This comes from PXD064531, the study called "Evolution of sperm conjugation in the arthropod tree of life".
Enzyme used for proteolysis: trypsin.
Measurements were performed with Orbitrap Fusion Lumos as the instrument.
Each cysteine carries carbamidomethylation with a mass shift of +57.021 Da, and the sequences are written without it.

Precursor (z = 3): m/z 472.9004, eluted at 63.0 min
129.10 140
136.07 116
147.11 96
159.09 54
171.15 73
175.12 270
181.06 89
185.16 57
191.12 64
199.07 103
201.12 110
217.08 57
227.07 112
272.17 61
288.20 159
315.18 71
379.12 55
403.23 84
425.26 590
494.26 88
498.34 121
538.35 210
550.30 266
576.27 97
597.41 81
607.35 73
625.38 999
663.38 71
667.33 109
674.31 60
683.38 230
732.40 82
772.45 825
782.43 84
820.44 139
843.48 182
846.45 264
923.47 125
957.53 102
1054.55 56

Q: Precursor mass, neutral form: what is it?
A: Take the m/z, subtract 1.00728, multiply what remains by 3, and you get 1415.679 Da.

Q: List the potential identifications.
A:
- EDTNNAFSIHLR (confidence 99%)

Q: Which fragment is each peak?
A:
175.12,y1
288.20,y2
425.26,y3
538.35,y4
625.38,y5
772.45,y6
843.48,y7
957.53,y8
1054.55,y9-NH3
227.07,b2-H2O
217.08,a2
201.12,int SI

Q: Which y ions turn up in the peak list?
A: y1, y2, y3, y4, y5, y6, y7 and y8.

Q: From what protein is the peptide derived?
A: Presequence protease, mitochondrial (g.27585, A0A1B6GPN1, Cuerna arida), residues 88 to 99.

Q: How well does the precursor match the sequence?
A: The m/z should be 472.9004 in theory, so the error is 0.0 ppm.

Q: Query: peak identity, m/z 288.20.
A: m/z 288.20 is due to y2, that is, the last 2 residues (LR), charge 1+.